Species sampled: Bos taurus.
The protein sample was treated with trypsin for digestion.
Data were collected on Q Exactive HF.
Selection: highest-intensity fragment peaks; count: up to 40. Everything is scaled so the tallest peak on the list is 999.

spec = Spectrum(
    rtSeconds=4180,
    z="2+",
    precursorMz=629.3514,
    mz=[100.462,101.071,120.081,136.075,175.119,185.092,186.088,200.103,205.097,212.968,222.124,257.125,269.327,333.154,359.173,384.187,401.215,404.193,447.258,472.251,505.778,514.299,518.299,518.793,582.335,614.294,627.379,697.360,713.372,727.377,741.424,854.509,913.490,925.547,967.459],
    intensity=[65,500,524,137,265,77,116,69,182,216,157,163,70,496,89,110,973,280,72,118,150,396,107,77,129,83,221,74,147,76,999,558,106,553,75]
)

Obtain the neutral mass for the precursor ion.
Mass (neutral) 1256.688 Da, computed as (m/z − 1.00728) × 2.

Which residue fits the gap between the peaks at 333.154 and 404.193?
They sit 71.039 apart, and that matches alanine (A) (residue mass 71.037).

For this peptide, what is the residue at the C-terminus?
Arginine (R).

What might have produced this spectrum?
#1 FGQAINLLPER | 99%

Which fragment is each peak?
101.071,Q immonium
120.081,F immonium
175.119,y1
186.088,int(GQ)
200.103,int(QA)
205.097,b2
257.125,int(GQA)
333.154,b3
384.187,y3-NH3
401.215,y3
404.193,b4
514.299,y4
518.299,y9-H2O++
518.793,y9-NH3++
614.294,b6-NH3
627.379,y5
727.377,b7-NH3
741.424,y6
854.509,y7
925.547,y8

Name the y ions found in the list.
y1, y3, y4, y5, y6, y7 and y8.

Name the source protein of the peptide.
Tetratricopeptide repeat protein 36 (TTC36, Q3SZV0), residues 73 to 83.